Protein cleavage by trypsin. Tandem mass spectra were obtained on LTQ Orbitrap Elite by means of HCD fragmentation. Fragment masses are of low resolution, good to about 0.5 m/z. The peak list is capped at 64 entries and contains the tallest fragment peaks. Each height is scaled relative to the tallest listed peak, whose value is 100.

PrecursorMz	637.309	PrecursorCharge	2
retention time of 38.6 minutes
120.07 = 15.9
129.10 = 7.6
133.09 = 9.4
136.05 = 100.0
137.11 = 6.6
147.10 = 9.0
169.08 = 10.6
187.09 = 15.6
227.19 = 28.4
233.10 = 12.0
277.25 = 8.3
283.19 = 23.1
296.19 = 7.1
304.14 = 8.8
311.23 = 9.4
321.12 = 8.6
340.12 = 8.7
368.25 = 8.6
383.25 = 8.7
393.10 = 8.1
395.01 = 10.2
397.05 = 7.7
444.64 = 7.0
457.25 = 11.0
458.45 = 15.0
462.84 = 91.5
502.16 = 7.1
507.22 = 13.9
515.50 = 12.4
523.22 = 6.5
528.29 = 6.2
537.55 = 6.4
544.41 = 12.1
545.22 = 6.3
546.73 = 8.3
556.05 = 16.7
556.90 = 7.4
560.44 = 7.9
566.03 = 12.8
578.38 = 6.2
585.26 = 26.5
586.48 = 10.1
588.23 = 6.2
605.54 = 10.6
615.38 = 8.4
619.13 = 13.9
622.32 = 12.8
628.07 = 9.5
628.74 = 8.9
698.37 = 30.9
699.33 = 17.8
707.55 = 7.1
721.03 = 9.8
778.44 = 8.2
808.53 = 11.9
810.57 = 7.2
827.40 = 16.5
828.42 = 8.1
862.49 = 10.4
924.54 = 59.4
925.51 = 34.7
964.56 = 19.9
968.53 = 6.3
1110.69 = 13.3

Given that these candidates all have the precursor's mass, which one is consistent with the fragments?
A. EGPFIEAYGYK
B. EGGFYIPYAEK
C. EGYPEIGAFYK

Answer: C
Totals of matched b and y ions: 4 for A, 5 for B and 11 for C.

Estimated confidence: 0.99
Labelled peaks: y1 = 147.10 | y3 = 457.25 | y4 = 528.29 | y5 = 585.26 | y6 = 698.37 | y7 = 827.40 | y8 = 924.54 | y8²⁺ = 462.84 | y9²⁺ = 544.41 | b2 = 187.09 | b9 = 964.56 | y1-H2O = 129.10 | b2-H2O = 169.08 | imm F = 120.07 | imm Y = 136.05 | y6 iso1 = 699.33 | y7 iso1 = 828.42 | y8 iso1 = 925.51